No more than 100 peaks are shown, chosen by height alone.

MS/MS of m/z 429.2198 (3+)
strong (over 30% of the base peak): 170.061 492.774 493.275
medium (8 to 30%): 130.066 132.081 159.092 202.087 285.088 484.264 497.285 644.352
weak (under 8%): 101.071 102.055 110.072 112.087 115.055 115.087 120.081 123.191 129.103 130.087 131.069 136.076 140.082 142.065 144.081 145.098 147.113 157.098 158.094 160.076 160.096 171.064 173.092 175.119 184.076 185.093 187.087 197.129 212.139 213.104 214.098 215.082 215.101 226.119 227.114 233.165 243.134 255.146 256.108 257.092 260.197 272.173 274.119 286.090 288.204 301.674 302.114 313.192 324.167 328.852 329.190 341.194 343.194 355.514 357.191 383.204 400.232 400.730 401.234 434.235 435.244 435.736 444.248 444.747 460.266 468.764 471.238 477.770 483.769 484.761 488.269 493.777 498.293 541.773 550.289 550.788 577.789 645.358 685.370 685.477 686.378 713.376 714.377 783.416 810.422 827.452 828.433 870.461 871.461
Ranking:
- WDPSRFPQPR (0.99)
Calculated mass: 1284.6364 Da; Bonds covered: 9 of 9; Protein: Neutral alpha-glucosidase AB (GANAB, Q14697); Location: 441-450; Protein's organism: Homo sapiens; Peptide ends: one end was not made by the enzyme
Ion assignments:
175.12,y1
272.17,y2
400.23,y3
497.29,y4
644.35,y5
400.73,y6++
444.25,y7++
492.77,y8++
328.85,y8+++
550.29,y9++
302.11,b2
158.09,y1-NH3
255.15,y2-NH3
383.20,y3-NH3
870.46,y7-NH3
435.24,y7-H2O++
435.74,y7-NH3++
483.77,y8-H2O++
484.26,y8-NH3++
541.77,y9-NH3++
274.12,a2
157.10,PS-CO internal
185.09,PS internal
226.12,PQ internal
341.19,PSR internal
401.23,RFP internal
713.38,PSRFPQ internal
101.07,imm Q
112.09,imm R-NH3
120.08,imm F
159.09,imm W
160.10,imm W isotope
329.19,y8+++ isotope
444.75,y7++ isotope
493.28,y8++ isotope
493.78,y8++ 2nd isotope
550.79,y9++ isotope
645.36,y5 isotope
714.38,PSRFPQ internal isotope
871.46,y7-NH3 isotope

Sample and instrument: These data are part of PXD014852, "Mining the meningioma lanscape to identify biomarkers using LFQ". Sample: Homo sapiens. Conditions of this sample: material: brain tumor tissue; clinical group: meningioma. The proteins underwent trypsin digestion. Fragmentation was carried out by HCD, with Q Exactive as the instrument.